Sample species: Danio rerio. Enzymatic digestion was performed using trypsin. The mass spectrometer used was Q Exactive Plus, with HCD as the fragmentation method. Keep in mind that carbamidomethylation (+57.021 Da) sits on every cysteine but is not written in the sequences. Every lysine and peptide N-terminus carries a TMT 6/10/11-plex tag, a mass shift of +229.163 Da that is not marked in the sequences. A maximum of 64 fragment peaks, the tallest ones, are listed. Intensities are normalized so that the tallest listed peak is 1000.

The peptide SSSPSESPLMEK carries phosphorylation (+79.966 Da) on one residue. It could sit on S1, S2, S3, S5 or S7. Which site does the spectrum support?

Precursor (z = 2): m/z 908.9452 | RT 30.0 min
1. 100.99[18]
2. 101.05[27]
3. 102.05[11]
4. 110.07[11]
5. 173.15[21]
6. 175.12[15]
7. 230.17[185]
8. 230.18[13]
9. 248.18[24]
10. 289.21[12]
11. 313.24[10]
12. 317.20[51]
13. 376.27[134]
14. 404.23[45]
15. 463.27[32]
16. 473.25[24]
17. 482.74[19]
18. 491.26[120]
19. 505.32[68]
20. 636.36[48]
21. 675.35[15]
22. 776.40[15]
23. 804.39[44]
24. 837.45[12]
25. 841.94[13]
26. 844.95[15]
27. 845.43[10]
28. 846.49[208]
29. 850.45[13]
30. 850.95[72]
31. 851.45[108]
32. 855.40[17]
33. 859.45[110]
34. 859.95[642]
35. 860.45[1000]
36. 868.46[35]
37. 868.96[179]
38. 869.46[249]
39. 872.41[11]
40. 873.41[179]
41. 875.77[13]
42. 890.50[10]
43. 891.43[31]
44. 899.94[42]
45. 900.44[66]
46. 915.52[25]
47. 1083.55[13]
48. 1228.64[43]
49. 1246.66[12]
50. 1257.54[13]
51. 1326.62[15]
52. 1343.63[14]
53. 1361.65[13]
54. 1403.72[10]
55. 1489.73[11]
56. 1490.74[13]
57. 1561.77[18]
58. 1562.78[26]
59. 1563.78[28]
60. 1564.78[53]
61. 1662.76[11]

When tested against b5 at 675.35 and b6 at 804.39, the placement at S7 holds and the placement at S5 does not. Supporting ion data: b3 at 491.26, b5 at 675.35 and b6 at 804.39. Fit: S7, not S3. The signal assigned to b2 at 404.23, b3 at 491.26 and b6 at 804.39 is compatible with S7 and not with S2. SSSPSES(ph)PLMEK, with S7 as the site.

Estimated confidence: almost certain
Fragment ions: {"860.45": "p-H3PO4 2+ M+1", "859.95": "p-H3PO4 2+", "846.49": "y5", "230.17": "intact tag", "873.41": "b7-H3PO4", "376.27": "y1", "491.26": "b3", "505.32": "y2", "900.44": "p-H2O 2+ M+1", "317.20": "b1", "636.36": "y3", "404.23": "b2", "804.39": "b6", "1228.64": "y9-H3PO4", "899.94": "p-H2O 2+", "463.27": "a3", "915.52": "y6-H3PO4", "473.25": "b3-H2O", "675.35": "b5", "1326.62": "y9", "776.40": "a6", "1343.63": "b11-H3PO4", "1083.55": "b9-H3PO4", "289.21": "a1", "102.05": "imm. E"}